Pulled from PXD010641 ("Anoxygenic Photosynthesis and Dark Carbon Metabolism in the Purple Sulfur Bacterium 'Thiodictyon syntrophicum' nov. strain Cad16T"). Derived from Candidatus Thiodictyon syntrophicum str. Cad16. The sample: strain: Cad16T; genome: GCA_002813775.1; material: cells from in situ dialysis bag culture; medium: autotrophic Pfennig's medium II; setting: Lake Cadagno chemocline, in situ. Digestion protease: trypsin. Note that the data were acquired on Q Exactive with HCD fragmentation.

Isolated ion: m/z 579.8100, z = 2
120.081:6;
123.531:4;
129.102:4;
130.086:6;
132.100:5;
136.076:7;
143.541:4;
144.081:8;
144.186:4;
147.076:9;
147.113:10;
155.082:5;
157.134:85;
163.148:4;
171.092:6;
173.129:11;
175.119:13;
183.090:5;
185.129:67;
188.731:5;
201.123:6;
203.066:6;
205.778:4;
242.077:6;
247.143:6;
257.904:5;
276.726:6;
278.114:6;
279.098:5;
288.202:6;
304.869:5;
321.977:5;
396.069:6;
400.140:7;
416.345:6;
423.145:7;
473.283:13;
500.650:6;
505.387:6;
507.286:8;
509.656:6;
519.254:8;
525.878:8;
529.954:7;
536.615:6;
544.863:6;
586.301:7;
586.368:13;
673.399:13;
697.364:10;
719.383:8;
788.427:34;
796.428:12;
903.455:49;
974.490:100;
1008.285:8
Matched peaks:
| m/z | ion |
|---|---|
| 175.119 | y_1 +R |
| 288.202 | y_2 +L |
| 473.283 | y_4 +NA |
| 586.368 | y_5 +L |
| 673.399 | y_6 +S |
| 788.427 | y_7 +D |
| 903.455 | y_8 +D |
| 974.490 | y_9 +A |
| 185.129 | b_2 +AL |
| 157.134 | a_2 |
| 173.129 | int SL-CO |
| 201.123 | int SL |
| 203.066 | int DS |
Best hit: ALADDSLNALR, 99%
Mods: none
Formula: C48H83N15O18
Monoisotopic mass: 1157.6041 Da
Mass error: +1.2 ppm
Matched intensity: 61%
Source protein: asparagine synthase (glutamine-hydrolyzing) (THSYN_03805, A0A2K8UGD4)
Species: Candidatus Thiodictyon
Measured neutral mass: 1157.605 Da